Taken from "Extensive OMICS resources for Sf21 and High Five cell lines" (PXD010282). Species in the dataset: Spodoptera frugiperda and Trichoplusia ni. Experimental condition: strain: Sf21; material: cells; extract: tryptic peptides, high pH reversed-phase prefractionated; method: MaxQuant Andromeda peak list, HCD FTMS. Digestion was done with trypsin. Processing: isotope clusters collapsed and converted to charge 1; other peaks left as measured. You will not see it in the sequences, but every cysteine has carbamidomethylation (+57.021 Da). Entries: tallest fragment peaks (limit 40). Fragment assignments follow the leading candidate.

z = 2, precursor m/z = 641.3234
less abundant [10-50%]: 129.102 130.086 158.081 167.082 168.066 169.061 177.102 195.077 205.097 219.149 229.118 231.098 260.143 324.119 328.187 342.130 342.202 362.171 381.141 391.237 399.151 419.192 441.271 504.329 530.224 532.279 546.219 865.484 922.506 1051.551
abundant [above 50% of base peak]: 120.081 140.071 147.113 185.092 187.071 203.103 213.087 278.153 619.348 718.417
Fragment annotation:
m/z 120.081: immonium F
m/z 129.102: y1-H2O
m/z 130.086: y1-NH3
m/z 147.113: y1
m/z 169.061: internal EG-H2O
m/z 177.102: internal GF-CO
m/z 187.071: internal EG
m/z 203.103: a2
m/z 205.097: internal GF
m/z 213.087: b2-H2O
m/z 229.118: internal DL
m/z 231.098: b2
m/z 260.143: y2-H2O
m/z 278.153: y2
m/z 328.187: internal VDL
m/z 342.130: b3-H2O
m/z 342.202: internal DLI
m/z 362.171: internal FVD
m/z 391.237: y3
m/z 399.151: b4-H2O
m/z 419.192: internal GFVD
m/z 441.271: internal VDLI
m/z 546.219: b5-H2O
m/z 619.348: y5
m/z 718.417: y6
m/z 865.484: y7
m/z 922.506: y8
m/z 1051.551: y9
Plausible peptides:
1. ETEGFVDLIMK (99%)
Modified residues: none; Calculated mass: 1280.6322 Da; Precursor mass error: +0.0 ppm; Intensity explained: 73%; Bonds covered: 8 of 10; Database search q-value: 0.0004; From protein: Piwi-like protein Siwi (LOC118265711, A0A2H1VJ96); Protein's organism: Spodoptera frugiperda; Neutral mass: 1280.632 Da